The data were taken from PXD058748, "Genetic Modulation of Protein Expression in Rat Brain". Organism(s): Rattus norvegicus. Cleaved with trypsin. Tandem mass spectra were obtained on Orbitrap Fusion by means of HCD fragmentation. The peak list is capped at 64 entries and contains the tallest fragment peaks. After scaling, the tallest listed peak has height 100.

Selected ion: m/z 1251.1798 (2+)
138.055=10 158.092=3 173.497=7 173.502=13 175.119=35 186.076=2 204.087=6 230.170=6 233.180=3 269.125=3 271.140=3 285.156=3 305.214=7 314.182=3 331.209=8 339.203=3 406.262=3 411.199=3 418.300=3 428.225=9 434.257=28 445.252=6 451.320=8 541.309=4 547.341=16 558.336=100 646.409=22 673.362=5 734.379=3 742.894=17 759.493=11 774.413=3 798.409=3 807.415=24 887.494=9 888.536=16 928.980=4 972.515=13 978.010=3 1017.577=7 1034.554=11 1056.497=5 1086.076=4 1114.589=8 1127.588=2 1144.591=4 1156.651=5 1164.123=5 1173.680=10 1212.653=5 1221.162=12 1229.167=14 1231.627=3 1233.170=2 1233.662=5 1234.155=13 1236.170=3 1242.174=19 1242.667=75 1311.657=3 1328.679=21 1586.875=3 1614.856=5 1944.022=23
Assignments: y1-NH3 = 158.092, y1 = 175.119, NGV internal = 271.140, LNG internal = 285.156, cleaved tag = 305.214, y3-NH3 = 314.182, y3 = 331.209, a1 = 406.262, y4-NH3 = 428.225, b1 = 434.257, y4 = 445.252, y5-NH3 = 541.309, b2 = 547.341, y5 = 558.336, b3 = 646.409, y6 = 673.362, y13-NH3²⁺ = 734.379, y13²⁺ = 742.894, b4 = 759.493, y7 = 774.413, y14-H2O²⁺ = 798.409, y14²⁺ = 807.415, y8 = 887.494, b5 = 888.536, b14²⁺ = 972.515, y17²⁺ = 978.010, b6 = 1017.577, y18²⁺ = 1034.554, b16²⁺ = 1086.076, b17²⁺ = 1114.589, y10 = 1144.591, b7-NH3 = 1156.651, b18²⁺ = 1164.123, b7 = 1173.680, y11 = 1231.627, parent-H2O²⁺ = 1242.174, parent-NH3²⁺ = 1242.667, y12-NH3 = 1311.657, y12 = 1328.679, a11 = 1586.875, b11 = 1614.856, b14 = 1944.022
Best candidate: [+304.2071]-EIVIEERPSQELTDLNGVR, secure
Modified residues: a TMTpro tag on the N-terminus; Elemental formula: C101[13C]7H182N28[15N]2O37; Neutral mass: 2500.345 Da; Stretches of unproven order: Q10-E11